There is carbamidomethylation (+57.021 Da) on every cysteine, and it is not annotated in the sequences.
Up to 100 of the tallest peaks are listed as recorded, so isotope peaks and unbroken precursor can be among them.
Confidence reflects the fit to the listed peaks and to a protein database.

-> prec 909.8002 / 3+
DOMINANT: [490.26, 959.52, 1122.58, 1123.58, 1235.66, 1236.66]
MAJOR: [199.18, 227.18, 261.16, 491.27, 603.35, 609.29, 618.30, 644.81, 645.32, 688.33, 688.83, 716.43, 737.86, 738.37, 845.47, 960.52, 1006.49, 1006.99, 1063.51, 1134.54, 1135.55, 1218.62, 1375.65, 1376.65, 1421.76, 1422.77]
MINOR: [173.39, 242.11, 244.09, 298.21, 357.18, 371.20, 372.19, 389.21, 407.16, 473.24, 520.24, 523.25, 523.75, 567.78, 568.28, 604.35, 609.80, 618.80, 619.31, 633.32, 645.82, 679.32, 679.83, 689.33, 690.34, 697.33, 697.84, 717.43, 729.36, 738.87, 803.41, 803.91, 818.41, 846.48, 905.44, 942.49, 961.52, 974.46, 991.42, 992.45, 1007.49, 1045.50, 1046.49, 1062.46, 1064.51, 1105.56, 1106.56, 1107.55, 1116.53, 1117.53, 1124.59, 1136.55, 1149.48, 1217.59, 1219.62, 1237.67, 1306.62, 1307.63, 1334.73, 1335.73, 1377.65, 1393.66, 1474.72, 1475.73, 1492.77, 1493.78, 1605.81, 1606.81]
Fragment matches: a2 199.18, b2 227.18, internal-DQ 244.09, y2 261.16, b3 298.21, internal-NQ[+0.9840]L 357.18, y3-H2O 371.20, y3-NH3 372.19, y3 389.21, internal-YNQ[+0.9840] 407.16, y4-NH3 473.24, y4 490.26, y4 iso1 491.27, internal-LYNQ[+0.9840] 520.24, y5 603.35, y5 iso1 604.35, b6 690.34, y6 716.43, y6 iso1 717.43, b7 818.41, y7 845.47, y7 iso1 846.48, b8 905.44, y8-NH3 942.49, y8 959.52, y8 iso1 960.52, y8 iso2 961.52, b9-H2O 974.46, b10-H2O 1045.50, b10-H2O iso1 1046.49, b10 1063.51, b10 iso1 1064.51, y9-NH3 1105.56, y9-NH3 iso1 1106.56, b11-H2O 1116.53, y9 1122.58, y9 iso1 1123.58, y9 iso2 1124.59, b11 1134.54, b11 iso1 1135.55, b11 iso2 1136.55, y10 1235.66, y10 iso1 1236.66, y10 iso2 1237.67, b13 1306.62, b13 iso1 1307.63, y11 1334.73, y11 iso1 1335.73, b14-H2O 1375.65, b14-H2O iso1 1376.65, b14-H2O iso2 1377.65, b14 1393.66, y12 1421.76, y12 iso1 1422.77, b15-H2O 1474.72, b15-H2O iso1 1475.73, b16 1605.81, b16 iso1 1606.81
Matches:
1) LIAYNDQSSAATASVLYNQ[+0.9840]LITQNK 0.99
Mods: deamidation on Q19 | Monoisotopic mass: 2726.3763 Da | Mass error: +0.9 ppm | Intensity explained: 66% | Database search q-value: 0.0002 | Source protein: Leucine-specific-binding protein (livK, A0A0D8FQH3) | Location: 92-116 | Protein's organism: Ferrimicrobium acidiphilum | Residues whose order the peaks leave open: Y4-D6, S9-A10, T12-A13, N24-K25

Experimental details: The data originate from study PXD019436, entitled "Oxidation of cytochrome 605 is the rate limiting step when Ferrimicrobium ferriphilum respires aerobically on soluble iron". This sample is of Ferrimicrobium acidiphilum DSM 19497 origin. Sample details: run type: fraction series; strain: DSM 19497; material: cells; fraction: basic reverse phase fraction 02. Enzyme: trypsin. Fragment spectra were generated by HCD and measured on Orbitrap Fusion.